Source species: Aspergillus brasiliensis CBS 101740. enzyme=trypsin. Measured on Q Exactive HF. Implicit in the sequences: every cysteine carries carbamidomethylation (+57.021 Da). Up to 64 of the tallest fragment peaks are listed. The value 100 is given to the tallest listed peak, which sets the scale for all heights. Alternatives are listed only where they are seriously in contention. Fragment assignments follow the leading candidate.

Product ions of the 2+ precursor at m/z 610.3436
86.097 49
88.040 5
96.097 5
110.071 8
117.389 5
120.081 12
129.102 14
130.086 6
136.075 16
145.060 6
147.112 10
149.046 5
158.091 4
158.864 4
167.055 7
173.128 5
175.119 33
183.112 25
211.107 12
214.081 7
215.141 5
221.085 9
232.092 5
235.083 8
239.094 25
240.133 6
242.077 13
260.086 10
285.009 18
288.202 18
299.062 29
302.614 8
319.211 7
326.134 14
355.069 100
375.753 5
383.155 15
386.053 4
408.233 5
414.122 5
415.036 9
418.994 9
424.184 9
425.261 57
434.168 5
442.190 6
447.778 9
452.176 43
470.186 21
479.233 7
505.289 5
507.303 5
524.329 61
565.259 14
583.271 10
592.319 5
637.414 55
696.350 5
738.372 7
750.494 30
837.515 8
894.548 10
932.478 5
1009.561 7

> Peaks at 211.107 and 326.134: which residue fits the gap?
Taking the difference yields 115.027, in agreement with aspartate (D), residue mass 115.027.

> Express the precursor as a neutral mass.
Neutral mass: 1218.673 Da; formula: (m/z − 1.00728) × 2.

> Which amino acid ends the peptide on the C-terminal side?
Arginine, symbol R.

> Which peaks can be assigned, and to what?
175.119 is y(1), 288.202 is y(2), 425.261 is y(3), 524.329 is y(4), 637.414 is y(5), 319.211 is y(5)(2+), 750.494 is y(6), 375.753 is y(6)(2+), 894.548 is y(8), 447.778 is y(8)(2+), 505.289 is y(9)(2+), 211.107 is b(2), 326.134 is b(3), 383.155 is b(4), 470.186 is b(5), 583.271 is b(6), 696.350 is b(7), 932.478 is b(9), 158.091 is y(1)-NH3, 408.233 is y(3)-NH3, 507.303 is y(4)-NH3, 452.176 is b(5)-H2O, 565.259 is b(6)-H2O, 183.112 is a(2), 442.190 is a(5), 145.060 is internal-GS, 242.077 is internal-DGS-H2O, 260.086 is internal-DGS, 86.097 is imm L/I, 88.040 is imm D, 110.071 is imm H

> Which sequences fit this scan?
#1 [Gln->pyro-Glu]-QVDGSLLVHIR (99%)

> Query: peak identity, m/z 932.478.
That peak, m/z 932.478, is b(9): the first 9 residues (QVDGSLLVH), charge 1+.

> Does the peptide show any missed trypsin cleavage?
No missed sites.

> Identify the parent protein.
Nephrocystin 3-like N-terminal domain-containing protein (ASPBRDRAFT_211648, A0A1L9U3L0), residues 917 to 927.